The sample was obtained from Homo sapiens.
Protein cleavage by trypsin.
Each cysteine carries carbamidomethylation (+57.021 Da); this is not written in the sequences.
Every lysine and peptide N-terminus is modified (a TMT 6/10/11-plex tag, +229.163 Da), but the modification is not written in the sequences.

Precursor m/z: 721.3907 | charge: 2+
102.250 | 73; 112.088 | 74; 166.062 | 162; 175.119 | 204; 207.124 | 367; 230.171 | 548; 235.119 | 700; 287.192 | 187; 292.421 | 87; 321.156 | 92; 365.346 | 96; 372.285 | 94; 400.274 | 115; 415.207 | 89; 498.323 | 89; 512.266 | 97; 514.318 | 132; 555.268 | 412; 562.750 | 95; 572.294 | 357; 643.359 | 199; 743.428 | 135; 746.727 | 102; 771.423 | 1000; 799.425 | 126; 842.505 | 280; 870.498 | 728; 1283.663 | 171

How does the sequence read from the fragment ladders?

Given a precursor m/z of 721.3907 and a charge of 2+, the neutral mass equals 1440.767 Da.

y fragments, read from the C-terminus, starting with one water and one proton (19.018):
y1 175.119: +156.101 = R
y(n) 572.294: +397.175 = a gap, not read here
y(n) 799.425: +227.131 = a gap that may be A + R, or L/I + N, or Q + V (this step gives no order)
From the end of the y ladder to the whole peptide (MH+): 642.35 = a gap, not read here

b ions: N-terminus first, starting mass one proton (1.007):
b1 287.192: +286.185 = G with the terminal +229.16
b2 400.274: +113.082 = L/I
b3 514.318: +114.044 = N
b4 643.359: +129.041 = E
b5 771.423: +128.064 = Q
b6 870.498: +99.075 = V

These steps get as far as GLNEQV<397.175>R, leaving the gaps open. L stands for leucine or isoleucine, which have the same mass.

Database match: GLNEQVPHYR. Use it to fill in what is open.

397.175 = PHY (calculated 397.175)
The peptide's calculated mass is 1440.768 Da.

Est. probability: 99%
Identified fragments: y1 (175.119), y4 (572.294), y6 (799.425), b1 (287.192), b2 (400.274), b3 (514.318), b4 (643.359), b5 (771.423), b6 (870.498), y2-NH3 (321.156), y4-NH3 (555.268), a2 (372.285), a5 (743.428), PH-CO internal (207.124), PH internal (235.119), R-NH3 immonium (112.088), whole tag (230.171)